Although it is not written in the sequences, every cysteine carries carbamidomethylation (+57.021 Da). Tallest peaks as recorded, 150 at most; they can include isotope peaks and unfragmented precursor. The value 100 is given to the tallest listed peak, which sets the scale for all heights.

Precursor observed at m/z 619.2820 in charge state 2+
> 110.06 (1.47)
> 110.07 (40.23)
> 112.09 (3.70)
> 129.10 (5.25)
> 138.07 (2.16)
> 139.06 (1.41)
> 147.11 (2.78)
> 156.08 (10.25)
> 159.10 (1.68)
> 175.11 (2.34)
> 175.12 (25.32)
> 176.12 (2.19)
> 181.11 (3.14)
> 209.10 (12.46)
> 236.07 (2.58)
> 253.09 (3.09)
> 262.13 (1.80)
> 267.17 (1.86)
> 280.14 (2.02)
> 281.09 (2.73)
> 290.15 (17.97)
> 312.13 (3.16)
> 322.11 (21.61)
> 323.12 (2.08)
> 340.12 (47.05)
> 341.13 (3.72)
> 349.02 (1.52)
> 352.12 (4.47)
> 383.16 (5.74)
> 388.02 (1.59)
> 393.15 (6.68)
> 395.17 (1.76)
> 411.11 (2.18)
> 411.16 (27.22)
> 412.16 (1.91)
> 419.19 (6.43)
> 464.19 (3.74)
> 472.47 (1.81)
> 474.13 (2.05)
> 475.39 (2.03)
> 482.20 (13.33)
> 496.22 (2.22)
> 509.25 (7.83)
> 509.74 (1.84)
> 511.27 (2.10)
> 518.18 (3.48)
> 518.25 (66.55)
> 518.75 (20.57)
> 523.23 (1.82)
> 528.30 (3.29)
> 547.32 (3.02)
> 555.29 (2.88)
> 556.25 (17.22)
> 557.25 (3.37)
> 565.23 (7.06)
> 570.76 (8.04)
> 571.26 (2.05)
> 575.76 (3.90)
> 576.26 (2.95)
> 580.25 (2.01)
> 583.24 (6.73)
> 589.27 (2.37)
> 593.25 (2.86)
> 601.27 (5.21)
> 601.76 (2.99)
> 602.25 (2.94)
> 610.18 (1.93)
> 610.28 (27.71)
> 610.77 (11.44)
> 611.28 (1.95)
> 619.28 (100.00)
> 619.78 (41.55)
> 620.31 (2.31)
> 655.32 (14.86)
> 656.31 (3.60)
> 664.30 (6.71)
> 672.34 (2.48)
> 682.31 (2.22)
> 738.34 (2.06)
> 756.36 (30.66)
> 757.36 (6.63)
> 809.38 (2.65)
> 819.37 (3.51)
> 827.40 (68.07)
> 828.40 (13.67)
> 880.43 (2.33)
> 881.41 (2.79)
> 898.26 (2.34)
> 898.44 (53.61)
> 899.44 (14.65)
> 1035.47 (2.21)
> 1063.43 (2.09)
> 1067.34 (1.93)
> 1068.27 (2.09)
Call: SDHAATVHEDR - 0.99
Formula: C49H76N18O20
Calculated mass: 1236.5483 Da
Cleavages seen: 10 of 10
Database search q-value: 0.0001
Order not shown by the fragments: none
Peaks accounted for: 619.28 precursor²⁺, 827.40 y7, 518.25 y9²⁺, 898.44 y8, 340.12 b3, 619.78 precursor²⁺ iso1, 110.07 imm H, 756.36 y6, 610.28 precursor-H2O²⁺, 411.16 b4, 175.12 y1, 322.11 b3-H2O, 518.75 y9²⁺ iso1, 290.15 y2, 556.25 y4, 655.32 y5, 899.44 y8 iso1, 828.40 y7 iso1, 482.20 b5, 209.10 internal HA, 610.77 precursor-H2O²⁺ iso1, 509.25 y9-H2O²⁺, 565.23 b6-H2O, 583.24 b6, 664.30 b7-H2O, 393.15 b4-H2O, 419.19 y3, 383.16 a4, 575.76 y10²⁺, 464.19 b5-H2O, 341.13 b3 iso1, 112.09 imm R-NH3, 656.31 y5 iso1, 819.37 b8, 557.25 y4 iso1, 312.13 a3, 181.11 internal HA-CO, 253.09 internal DH, 576.26 y10²⁺ iso1, 881.41 y8-NH3, 809.38 y7-H2O, 880.43 y8-H2O, 682.31 b7, 176.12 y1 iso1, 323.12 b3-H2O iso1, 280.14 internal HAA, 611.28 precursor-H2O²⁺ iso2, 412.16 b4 iso1, 509.74 y9-NH3²⁺, 395.17 internal DHAA

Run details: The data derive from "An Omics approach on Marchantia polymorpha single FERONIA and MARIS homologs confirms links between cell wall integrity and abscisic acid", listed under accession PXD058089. The analysed material came from Marchantia polymorpha. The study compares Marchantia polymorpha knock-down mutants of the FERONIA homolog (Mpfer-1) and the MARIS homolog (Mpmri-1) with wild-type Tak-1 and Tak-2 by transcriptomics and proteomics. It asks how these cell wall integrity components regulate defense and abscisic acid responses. Recorded for this sample: run type: fraction series; material: thallus with rhizoids; pooled conditions: Tak-1, Tak-2, Mpfer-1, Mpmri-1; extract: strong cation exchange fractionation; fraction: SCX fraction 7. The digesting enzyme was trypsin. Peptides were fragmented with HCD and the spectra were recorded on Q Exactive Plus.